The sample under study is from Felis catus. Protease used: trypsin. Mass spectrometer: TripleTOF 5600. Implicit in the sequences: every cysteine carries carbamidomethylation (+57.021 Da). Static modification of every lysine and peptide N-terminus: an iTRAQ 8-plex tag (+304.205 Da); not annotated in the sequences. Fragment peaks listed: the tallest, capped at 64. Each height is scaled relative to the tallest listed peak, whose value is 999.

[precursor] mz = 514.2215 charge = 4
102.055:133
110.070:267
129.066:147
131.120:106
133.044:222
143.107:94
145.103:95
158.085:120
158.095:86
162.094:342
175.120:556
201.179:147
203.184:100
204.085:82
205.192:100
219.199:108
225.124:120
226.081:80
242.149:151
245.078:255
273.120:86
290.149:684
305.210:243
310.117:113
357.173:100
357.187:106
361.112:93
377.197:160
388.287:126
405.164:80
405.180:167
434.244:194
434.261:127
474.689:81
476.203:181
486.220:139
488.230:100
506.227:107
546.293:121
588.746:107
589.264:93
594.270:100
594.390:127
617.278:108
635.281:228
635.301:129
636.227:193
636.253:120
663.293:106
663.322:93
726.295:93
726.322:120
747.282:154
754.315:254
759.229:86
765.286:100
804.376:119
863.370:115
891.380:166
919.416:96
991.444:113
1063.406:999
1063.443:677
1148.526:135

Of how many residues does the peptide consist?
Length: 14 residues.

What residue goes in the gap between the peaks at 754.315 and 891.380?
The observed gap, 137.065, agrees with the residue mass of histidine (H), 137.059.

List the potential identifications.
ECCHGDLLECADDR
Conf.: very strong

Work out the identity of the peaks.
102.06 (Imm-E); 110.07 (Imm-H); 133.04 (Imm-C(cam)); 158.10 (y1-NH3); 175.12 (y1); 273.12 (y2-NH3); 290.15 (y2); 310.12 (internal HGD); 405.18 (y3); 434.26 (b1); 476.20 (y4); 588.75 (b7++); 636.25 (y5); 726.32 (a3); 747.28 (y6-H2O); 754.32 (b3); 765.29 (y6); 891.38 (b4); 991.44 (y8); 1063.41 (b6)

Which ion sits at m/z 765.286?
m/z: 765.286 | Ion: y6 | Description: the last 6 residues (ECADDR), charge 1+

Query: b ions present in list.
b1, b3, b4, b6 and b7.